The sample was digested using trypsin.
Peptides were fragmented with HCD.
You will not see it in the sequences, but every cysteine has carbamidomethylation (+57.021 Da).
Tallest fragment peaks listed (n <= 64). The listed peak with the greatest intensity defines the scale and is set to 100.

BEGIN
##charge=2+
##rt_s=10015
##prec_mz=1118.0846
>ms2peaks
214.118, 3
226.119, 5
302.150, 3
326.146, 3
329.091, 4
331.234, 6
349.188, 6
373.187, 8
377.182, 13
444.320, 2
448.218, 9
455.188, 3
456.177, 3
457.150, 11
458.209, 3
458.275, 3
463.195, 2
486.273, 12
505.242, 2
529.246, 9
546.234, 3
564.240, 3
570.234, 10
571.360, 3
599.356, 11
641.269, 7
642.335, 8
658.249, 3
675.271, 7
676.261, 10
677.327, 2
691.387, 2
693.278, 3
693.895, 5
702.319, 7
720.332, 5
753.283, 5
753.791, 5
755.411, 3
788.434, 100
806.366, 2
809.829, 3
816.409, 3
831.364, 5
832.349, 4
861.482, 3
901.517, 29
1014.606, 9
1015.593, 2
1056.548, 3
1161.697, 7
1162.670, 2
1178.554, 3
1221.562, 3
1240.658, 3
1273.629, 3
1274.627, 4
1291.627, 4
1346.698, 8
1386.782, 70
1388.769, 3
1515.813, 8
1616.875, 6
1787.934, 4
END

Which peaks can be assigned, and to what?
214.118,b2
226.119,internal-PQ
331.234,y3
349.188,a3
373.187,internal-PQF
377.182,b3
444.320,y4
448.218,b4
458.209,internal-IPSC
486.273,internal-PQFI
505.242,b5
529.246,internal-PSCIA
599.356,internal-PQFII
691.387,y6
693.895,y12^2
702.319,b7-H2O
720.332,b7
788.434,y7
831.364,b8-H2O
832.349,b8-NH3
901.517,y8
1014.606,y9
1221.562,b11
1386.782,y12
1515.813,y13
1616.875,y14
1787.934,y16

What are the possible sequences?
1. (+43.01)-LGYAGNTEPQFIIPSCIAIK 0.99

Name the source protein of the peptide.
Actin-related protein 3 (ACTR3, P61158), residues 19 to 38.

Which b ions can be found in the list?
b2, b3, b4, b5, b7 and b11.

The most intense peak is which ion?
Ion: y7. m/z: 788.434. Corresponds to the last 7 residues (PSCIAIK), charge 1+.

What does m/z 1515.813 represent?
The peak at m/z 1515.813 belongs to y13, i.e. the last 13 residues (EPQFIIPSCIAIK), charge 1+.